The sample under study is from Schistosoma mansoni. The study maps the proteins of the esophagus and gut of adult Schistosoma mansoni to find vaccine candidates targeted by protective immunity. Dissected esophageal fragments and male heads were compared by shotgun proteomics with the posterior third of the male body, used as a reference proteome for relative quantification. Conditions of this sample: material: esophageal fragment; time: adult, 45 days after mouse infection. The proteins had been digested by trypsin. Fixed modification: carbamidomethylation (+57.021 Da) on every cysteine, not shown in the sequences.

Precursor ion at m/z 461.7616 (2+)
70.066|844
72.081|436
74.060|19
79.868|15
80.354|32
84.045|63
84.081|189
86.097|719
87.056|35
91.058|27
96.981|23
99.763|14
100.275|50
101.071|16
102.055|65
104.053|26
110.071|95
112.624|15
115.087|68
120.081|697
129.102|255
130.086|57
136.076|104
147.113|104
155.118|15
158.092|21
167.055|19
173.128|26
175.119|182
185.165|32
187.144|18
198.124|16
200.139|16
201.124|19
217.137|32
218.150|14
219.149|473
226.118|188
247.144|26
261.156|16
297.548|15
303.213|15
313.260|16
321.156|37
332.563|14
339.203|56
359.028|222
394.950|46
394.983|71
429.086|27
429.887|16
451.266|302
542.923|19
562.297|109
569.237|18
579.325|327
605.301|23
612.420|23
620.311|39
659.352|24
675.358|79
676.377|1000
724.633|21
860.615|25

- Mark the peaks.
  imm. P 70.07, imm. V 72.08, imm. Q-NH3 84.05, imm. L/I 86.10, imm. Q 101.07, imm. F 120.08, imm. Y 136.08, y1-NH3 158.09, y1 175.12, int(PQ-CO) 198.12, a2 219.15, int(PQ) 226.12, b2 247.14, y2-NH3 321.16, int(PQI) 339.20, y3 451.27, y4-NH3 562.30, y4 579.33, y5-NH3 659.35, y5 676.38

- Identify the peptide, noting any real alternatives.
  FVPQIYR - 85%; else something unlisted - 15%

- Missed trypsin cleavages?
  Zero.

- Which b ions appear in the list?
  b2.

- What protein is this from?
  PID domain-containing protein (A0A3Q0KLQ8), residues 39 to 45.